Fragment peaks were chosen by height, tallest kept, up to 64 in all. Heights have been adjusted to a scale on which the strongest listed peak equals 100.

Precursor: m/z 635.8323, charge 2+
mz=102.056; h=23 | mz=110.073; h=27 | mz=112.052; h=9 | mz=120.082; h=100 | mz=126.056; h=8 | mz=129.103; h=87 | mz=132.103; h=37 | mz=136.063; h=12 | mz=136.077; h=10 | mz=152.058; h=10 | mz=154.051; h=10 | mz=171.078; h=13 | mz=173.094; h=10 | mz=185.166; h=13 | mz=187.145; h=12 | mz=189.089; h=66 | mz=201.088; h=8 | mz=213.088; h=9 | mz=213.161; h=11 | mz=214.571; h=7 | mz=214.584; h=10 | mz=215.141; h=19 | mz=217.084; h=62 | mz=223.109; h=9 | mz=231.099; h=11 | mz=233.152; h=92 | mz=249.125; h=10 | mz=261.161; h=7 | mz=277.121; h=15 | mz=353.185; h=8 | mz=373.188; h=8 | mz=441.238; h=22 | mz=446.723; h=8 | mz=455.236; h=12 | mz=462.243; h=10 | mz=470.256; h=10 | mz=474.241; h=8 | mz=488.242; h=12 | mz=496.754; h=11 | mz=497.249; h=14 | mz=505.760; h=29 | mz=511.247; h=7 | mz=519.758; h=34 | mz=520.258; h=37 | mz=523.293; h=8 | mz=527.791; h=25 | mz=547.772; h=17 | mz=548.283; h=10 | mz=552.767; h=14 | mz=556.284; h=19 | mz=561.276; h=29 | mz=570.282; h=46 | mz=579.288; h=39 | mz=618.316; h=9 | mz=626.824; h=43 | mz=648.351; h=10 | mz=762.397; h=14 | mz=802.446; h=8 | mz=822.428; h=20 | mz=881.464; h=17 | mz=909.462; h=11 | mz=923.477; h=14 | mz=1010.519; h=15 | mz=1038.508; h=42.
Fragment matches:
102.06 Imm-E
120.08 Imm-F
132.10 y1
189.09 a2
213.09 int ET-H2O
215.14 y2-H2O
217.08 b2
231.10 int ET
233.15 y2
249.13 int EF-CO
277.12 int EF
373.19 b6-NH3 2+
446.72 b7-NH3 2+
455.24 b7 2+
511.25 b8-NH3 2+
519.76 b8 2+
520.26 b4
527.79 y8 2+
561.28 b9-H2O 2+
570.28 b9 2+
626.82 p-H2O 2+
648.35 b5
762.40 b6
881.46 a7
909.46 b7
1010.52 a8
1038.51 b8
Proposed sequence: SEFRKNFETL (99%)
PTMs: none; Elemental formula: C57H87N15O18; Calculated mass: 1269.6354 Da; Bond coverage: 7 of 9; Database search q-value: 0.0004; Precursor neutral mass: 1269.650 Da; Order not shown by the fragments: S1-E2, F3-R4

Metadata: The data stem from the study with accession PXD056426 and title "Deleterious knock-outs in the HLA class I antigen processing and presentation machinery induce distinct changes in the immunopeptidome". Derived from Homo sapiens. Sample conditions: strain: HAP1; material: cultured cells; extract: HLA class I immunopeptides (W6/32 immunoprecipitation). Prep note: protease digestion skipped. Fragmentation by HCD; spectra measured on Q Exactive HF.